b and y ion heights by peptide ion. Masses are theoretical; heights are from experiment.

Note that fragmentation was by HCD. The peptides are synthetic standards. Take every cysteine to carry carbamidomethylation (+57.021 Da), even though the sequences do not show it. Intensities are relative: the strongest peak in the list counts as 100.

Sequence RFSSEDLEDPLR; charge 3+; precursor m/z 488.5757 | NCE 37
175.119 23 y1
193.132 8 y3++
250.645 1 y4++
288.203 6 y2
304.145 1 b5++
304.177 3 b2
385.256 100 y3
391.209 5 b3
418.201 1 b7++
478.241 10 b4
500.283 17 y4
607.283 16 b5
629.325 20 y5
722.310 84 b6
742.409 4 y6
835.394 6 b7
857.436 2 y7
964.437 1 b8
1079.464 1 b9

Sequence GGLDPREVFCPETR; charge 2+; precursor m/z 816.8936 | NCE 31
175.119 2 y1
228.134 1 b3
276.167 6 y2
343.161 1 b4
502.262 1 y4
596.315 1 b6
597.290 1 y9++
645.817 100 y10++
662.293 1 y5
725.358 1 b7
729.838 1 b13++
809.361 1 y6
824.426 1 b8
908.429 1 y7
971.495 1 b9
1037.472 1 y8
1131.525 1 b10
1357.620 1 b12

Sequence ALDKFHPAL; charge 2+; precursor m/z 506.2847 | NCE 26
132.102 2 y1
185.128 20 b2
203.139 3 y2
300.155 7 b3
300.192 81 y3
356.692 7 b6++
405.219 18 b7++
414.224 18 y7++
428.250 4 b4
437.251 5 y4
440.737 64 b8++
470.766 16 y8++
575.319 6 b5
584.319 9 y5
712.378 100 b6
809.430 3 b7
827.441 54 y7
880.468 2 b8
940.525 2 y8

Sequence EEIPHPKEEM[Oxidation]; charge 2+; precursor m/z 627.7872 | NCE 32
166.053 14 y1
259.092 75 b2
295.096 2 y2
372.177 4 b3
393.676 15 y6++
424.138 2 y3
442.203 28 y7++
498.745 4 y8++
545.264 1 b9++
552.233 6 y4
563.266 1 y9++
606.288 4 b5
649.286 100 y5
786.345 11 y6
831.436 1 b7
883.398 60 y7
960.479 2 b8
996.482 3 y8
1089.521 3 b9

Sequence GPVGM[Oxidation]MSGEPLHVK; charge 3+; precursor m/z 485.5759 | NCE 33
147.113 45 y1
155.081 67 b2
246.181 18 y2
254.150 15 b3
297.192 60 y5++
311.171 5 b4
383.240 30 y3
390.224 4 y7++
433.740 3 y8++
458.207 25 b5
496.324 12 y4
499.260 3 y9++
572.778 5 y10++
593.377 100 y5
601.289 11 y11++
650.823 8 y12++
733.301 6 b8
779.441 31 y7
866.473 22 y8
997.514 9 y9

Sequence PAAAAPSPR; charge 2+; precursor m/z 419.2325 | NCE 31
169.097 54 b2
175.119 4 y1
228.632 4 y4++
240.134 39 b3
264.150 1 y5++
272.172 3 y2
311.171 23 b4
359.204 2 y3
382.208 6 b5
456.257 65 y4
527.294 36 y5
598.331 47 y6
669.368 100 y7
740.405 73 y8

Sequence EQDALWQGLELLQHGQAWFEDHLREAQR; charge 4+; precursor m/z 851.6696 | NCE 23
175.119 1 y1
258.108 16 b2
373.135 5 b3
374.215 1 y3
444.173 11 b4
455.254 10 y7++
512.768 1 y8++
557.257 14 b5
627.303 1 y15+++
650.823 1 y10++
669.989 2 y16+++
707.684 4 y17+++
743.336 6 b6
743.863 1 y11++
745.379 6 y18+++
779.381 3 y12++
788.393 10 y19+++
826.088 6 y20+++
831.418 2 b14++
843.411 17 y13++
845.095 69 y21+++
871.394 3 b7
871.922 4 y14++
887.781 57 y22+++
940.451 4 y15++
949.807 100 y23+++
987.502 24 y24+++
1004.480 3 y16++
1011.181 6 y25+++
1049.523 16 y26+++
1061.022 2 y17++
1117.564 2 y18++
1182.086 1 y19++
1267.138 2 y21++

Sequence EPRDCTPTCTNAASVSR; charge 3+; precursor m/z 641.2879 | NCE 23
175.119 5 y1
227.103 7 b2
262.151 10 y2
352.688 7 y7++
361.219 9 y3
380.158 8 b6++
403.212 10 y8++
448.251 54 y4
479.208 13 b8++
483.227 25 y9++
519.289 100 y5
559.224 15 b9++
582.277 59 y11++
590.326 77 y6
609.748 18 b10++
632.801 32 y12++
658.261 14 b5
666.769 18 b11++
702.288 31 b12++
704.369 68 y7
737.806 10 b13++
759.309 59 b6
805.416 66 y8
957.409 24 b8
965.447 37 y9
1066.495 11 y10
1117.440 7 b9
1163.547 12 y11

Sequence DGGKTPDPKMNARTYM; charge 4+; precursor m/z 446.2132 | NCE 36
150.058 100 y1
173.056 16 b2
230.077 3 b3
230.114 1 b5++
278.640 3 b6++
313.122 5 y2
336.153 3 b7++
358.172 20 b4
371.184 2 y9+++
441.878 5 y11+++
456.894 1 b13+++
459.220 32 b5
507.747 17 y8++
537.266 2 y14+++
556.273 88 b6
556.273 88 y15+++
556.273 88 y9++
570.270 5 y4
571.269 1 b11++
613.786 2 y10++
641.308 6 y5
662.313 6 y11++
671.299 18 b7
712.837 5 y12++
755.350 14 y6
886.391 28 y7
1014.486 5 y8
1111.539 1 y9